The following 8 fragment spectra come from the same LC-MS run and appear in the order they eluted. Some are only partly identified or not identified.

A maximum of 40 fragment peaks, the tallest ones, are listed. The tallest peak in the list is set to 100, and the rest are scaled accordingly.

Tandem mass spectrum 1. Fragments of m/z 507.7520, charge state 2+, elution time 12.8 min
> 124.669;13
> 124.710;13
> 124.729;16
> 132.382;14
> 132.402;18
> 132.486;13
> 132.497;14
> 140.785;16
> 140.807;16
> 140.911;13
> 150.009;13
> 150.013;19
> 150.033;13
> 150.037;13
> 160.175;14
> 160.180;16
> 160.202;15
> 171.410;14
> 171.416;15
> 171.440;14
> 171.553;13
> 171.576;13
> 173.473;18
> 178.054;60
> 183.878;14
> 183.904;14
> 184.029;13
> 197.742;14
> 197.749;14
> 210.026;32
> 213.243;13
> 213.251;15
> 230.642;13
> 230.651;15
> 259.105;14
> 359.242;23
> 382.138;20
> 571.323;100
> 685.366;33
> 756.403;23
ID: SGNANPDLAR
Probability: 0.80
Next best: none in contention
What each peak is: 571.32 is y5, 685.37 is y6, 359.24 is y3, 756.40 is y7, 259.11 is b3

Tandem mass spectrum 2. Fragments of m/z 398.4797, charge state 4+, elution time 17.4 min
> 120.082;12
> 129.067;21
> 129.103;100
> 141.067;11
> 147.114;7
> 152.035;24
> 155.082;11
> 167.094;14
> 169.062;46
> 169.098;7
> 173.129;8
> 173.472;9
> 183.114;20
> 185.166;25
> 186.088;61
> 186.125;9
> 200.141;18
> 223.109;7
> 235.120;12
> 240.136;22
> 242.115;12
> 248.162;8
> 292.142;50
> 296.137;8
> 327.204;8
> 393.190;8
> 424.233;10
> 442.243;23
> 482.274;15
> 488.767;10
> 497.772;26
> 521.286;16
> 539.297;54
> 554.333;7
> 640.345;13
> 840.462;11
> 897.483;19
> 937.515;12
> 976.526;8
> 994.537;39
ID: GQVLAKPGSITPH[Carbamidomethyl]TK
Probability: 0.90
Next best: none in contention
Chemical formula: C70H119N21O21
Precursor error: +0.5 ppm
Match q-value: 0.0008
What each peak is: 129.10 is y1-H2O, 186.09 is b2, 539.30 is y4, 292.14 is int. PH[Carbamidomethyl], 169.06 is b2-NH3, 994.54 is y9, 497.77 is y9(2+), 442.24 is y3, 897.48 is y8, 200.14 is int. AK, 521.29 is y4-H2O, 482.27 is b14(3+), 640.35 is y5, 242.12 is int. PGS, 155.08 is int. PG, 840.46 is y7, 424.23 is y3-H2O, 488.77 is y9-H2O(2+), 248.16 is y2, 393.19 is int. TPH[Carbamidomethyl], 976.53 is y9-H2O, 296.14 is int. H[Carbamidomethyl]T, 147.11 is y1

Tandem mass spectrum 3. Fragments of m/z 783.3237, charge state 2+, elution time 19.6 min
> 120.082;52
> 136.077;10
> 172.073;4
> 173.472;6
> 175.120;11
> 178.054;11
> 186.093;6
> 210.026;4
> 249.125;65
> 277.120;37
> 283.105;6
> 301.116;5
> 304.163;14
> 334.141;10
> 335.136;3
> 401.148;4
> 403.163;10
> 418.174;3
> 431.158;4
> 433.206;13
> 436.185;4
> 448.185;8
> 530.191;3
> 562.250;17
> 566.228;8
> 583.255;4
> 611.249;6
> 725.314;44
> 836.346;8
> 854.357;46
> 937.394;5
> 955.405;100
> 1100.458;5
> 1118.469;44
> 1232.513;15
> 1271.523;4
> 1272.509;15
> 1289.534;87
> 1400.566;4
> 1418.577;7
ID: FEGNYTEYEEER
Probability: 0.99
Next best: none in contention
Chemical formula: C68H92N16O27
Precursor error: +0.7 ppm
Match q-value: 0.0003
From protein: Energy-dependent translational throttle protein EttA (oleB, Q1Q5R4)
What each peak is: 955.41 is y7, 1289.53 is y10, 249.13 is a2, 120.08 is imm F, 854.36 is y6, 1118.47 is y8, 725.31 is y5, 277.12 is b2, 562.25 is y4, 1272.51 is y10-NH3, 1232.51 is y9, 304.16 is y2, 433.21 is y3, 175.12 is y1, 334.14 is b3, 136.08 is imm Y, 836.35 is y6-H2O, 448.19 is b4, 1418.58 is y11, 611.25 is b5, 283.11 is int. EGN-H2O, 301.12 is int. EGN, 1100.46 is y8-H2O, 937.39 is y7-H2O, 172.07 is int. GN, 583.26 is a5, 431.16 is b4-NH3, 1271.52 is y10-H2O, 1400.57 is y11-H2O, 436.19 is int. GNYT, 335.14 is int. GNY

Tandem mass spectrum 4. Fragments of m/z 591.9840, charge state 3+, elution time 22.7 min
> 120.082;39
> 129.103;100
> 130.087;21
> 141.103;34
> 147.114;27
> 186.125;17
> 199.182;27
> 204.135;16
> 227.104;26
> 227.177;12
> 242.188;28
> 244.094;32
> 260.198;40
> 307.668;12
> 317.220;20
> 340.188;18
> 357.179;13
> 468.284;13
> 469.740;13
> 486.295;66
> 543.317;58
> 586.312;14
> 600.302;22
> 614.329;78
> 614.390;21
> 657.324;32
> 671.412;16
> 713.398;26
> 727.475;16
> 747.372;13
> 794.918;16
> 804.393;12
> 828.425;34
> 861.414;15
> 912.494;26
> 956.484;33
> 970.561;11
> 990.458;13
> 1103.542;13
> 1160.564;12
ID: [Carbamidomethyl]-KGGEIDFNELKPEIK
Probability: 0.70
Next best: K[Carbamidomethyl]GGEIDFNELKPEIK (prob. 0.05)
What each peak is (first sequence): 129.10 is y1-H2O, 486.30 is y4, 260.20 is y2, 120.08 is imm F, 657.32 is b6, 244.09 is int. GGE, 242.19 is y2-H2O, 147.11 is y1, 130.09 is y1-NH3, 614.39 is y5, 340.19 is int. PEI, 186.13 is b1, 794.92 is y14(2+), 727.48 is y6, 586.31 is parent-NH3(3+), 468.28 is y4-H2O, 357.18 is int. NEL, 1160.56 is b10, 804.39 is b7, 970.56 is y8

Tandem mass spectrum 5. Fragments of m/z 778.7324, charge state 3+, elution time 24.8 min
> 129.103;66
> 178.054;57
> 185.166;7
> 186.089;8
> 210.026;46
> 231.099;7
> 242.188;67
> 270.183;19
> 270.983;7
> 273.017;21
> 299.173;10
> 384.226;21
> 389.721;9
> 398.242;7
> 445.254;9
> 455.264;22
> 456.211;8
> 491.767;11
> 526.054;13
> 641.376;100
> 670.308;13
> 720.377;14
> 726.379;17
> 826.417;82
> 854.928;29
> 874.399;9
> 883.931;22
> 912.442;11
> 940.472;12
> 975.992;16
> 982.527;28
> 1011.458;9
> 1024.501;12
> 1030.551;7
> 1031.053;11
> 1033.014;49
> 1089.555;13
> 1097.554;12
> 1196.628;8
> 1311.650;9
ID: [Carbamidomethyl]-VLNAIDPDKDVDGFHPVNVGR
Probability: 0.85
Next best: none in contention
Chemical formula: C102H160N30O33
Precursor error: -0.4 ppm
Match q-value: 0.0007
From protein: Bifunctional protein FolD (folD, Q1Q648)
What each peak is: 641.38 is y6, 826.42 is y15(2+), 242.19 is a2, 129.10 is a1, 1033.01 is y19(2+), 982.53 is y9, 883.93 is y16(2+), 455.26 is b4, 384.23 is b3, 270.18 is b2, 975.99 is y18(2+), 720.38 is y13(2+), 670.31 is int. PDKDVD, 1089.56 is y20(2+), 1097.55 is y10, 940.47 is y17(2+), 1024.50 is y19-NH3(2+), 491.77 is y9(2+), 299.17 is int. LNA, 389.72 is y7(2+), 1311.65 is y12, 445.25 is y4, 456.21 is int. DPDK, 186.09 is int. NA, 1196.63 is y11

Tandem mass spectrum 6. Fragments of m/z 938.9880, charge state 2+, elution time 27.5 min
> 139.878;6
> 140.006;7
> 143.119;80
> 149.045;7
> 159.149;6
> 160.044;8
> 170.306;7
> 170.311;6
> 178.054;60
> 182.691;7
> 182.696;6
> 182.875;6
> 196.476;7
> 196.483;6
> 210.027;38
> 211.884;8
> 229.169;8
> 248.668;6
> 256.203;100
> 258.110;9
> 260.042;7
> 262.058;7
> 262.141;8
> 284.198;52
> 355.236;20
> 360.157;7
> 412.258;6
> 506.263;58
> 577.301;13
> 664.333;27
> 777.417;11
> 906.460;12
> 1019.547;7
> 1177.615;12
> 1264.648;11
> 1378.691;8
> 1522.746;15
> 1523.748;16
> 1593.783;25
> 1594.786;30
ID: [Carbamidomethyl]-ILAGSNSGTLEISAPFDK
Probability: 0.70
Next best: none in contention
What each peak is: 256.20 is a2, 143.12 is a1, 506.26 is y4, 284.20 is b2, 1594.79 is y16 iso1, 664.33 is y6, 1593.78 is y16, 355.24 is b3, 1523.75 is y15 iso1, 1522.75 is y15, 577.30 is y5, 1177.62 is y11, 906.46 is y8, 777.42 is y7, 1264.65 is y12, 262.14 is y2, 1378.69 is y13, 360.16 is int. PFD, 1019.55 is y9, 412.26 is b4

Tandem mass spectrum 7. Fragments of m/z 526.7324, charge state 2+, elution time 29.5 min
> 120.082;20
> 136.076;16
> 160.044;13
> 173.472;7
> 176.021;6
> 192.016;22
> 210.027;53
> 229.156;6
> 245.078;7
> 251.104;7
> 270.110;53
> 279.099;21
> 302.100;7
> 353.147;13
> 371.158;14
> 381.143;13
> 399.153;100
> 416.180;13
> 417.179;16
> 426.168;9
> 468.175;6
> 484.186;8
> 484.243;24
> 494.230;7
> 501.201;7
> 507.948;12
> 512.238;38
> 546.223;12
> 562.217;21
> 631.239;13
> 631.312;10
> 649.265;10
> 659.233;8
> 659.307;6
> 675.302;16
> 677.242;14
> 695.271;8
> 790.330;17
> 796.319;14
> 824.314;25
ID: YDFPGDEIP
Probability: 0.95
Next best: none in contention
Chemical formula: C49H65N9O17
Precursor error: +0.4 ppm
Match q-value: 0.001
What each peak is: 399.15 is int. PGDE, 270.11 is int. PGD, 512.24 is y5-H2O, 824.31 is b7, 279.10 is b2, 120.08 is imm F, 417.18 is int. DFPG, 136.08 is imm Y, 796.32 is a7, 426.17 is b3, 695.27 is b6, 302.10 is int. GDE, 251.10 is a2, 229.16 is y2

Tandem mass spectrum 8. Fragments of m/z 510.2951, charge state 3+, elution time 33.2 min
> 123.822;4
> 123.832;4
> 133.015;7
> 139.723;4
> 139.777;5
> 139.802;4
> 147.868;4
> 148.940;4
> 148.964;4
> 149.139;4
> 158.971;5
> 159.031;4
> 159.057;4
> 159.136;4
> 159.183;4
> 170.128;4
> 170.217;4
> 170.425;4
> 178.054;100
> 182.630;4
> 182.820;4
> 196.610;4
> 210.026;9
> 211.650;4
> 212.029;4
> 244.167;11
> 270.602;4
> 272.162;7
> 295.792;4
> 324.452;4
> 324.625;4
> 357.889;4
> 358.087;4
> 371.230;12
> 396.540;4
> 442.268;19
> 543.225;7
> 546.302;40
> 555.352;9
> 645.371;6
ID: [Carbamidomethyl]-TLVAILDTVGSINR
Probability: 0.40
Next best: none in contention
What each peak is: 546.30 is y5, 442.27 is b4, 371.23 is b3, 244.17 is a2, 555.35 is b5, 272.16 is b2, 645.37 is y6

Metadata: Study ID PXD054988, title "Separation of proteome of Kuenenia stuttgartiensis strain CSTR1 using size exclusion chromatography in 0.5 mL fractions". Biological source: Candidatus Kuenenia stuttgartensis. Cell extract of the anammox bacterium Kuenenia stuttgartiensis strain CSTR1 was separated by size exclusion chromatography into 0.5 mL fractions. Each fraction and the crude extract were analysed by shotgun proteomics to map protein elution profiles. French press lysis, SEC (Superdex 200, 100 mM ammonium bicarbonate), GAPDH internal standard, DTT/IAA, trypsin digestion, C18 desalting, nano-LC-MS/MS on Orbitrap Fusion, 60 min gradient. Experimental condition: run type: fraction series; strain: CSTR1; material: cell extract; extract: size exclusion fraction F18 (0.5 mL); fraction: F18. Digest: trypsin. For these measurements the instrument was Orbitrap Fusion and fragmentation was done by HCD.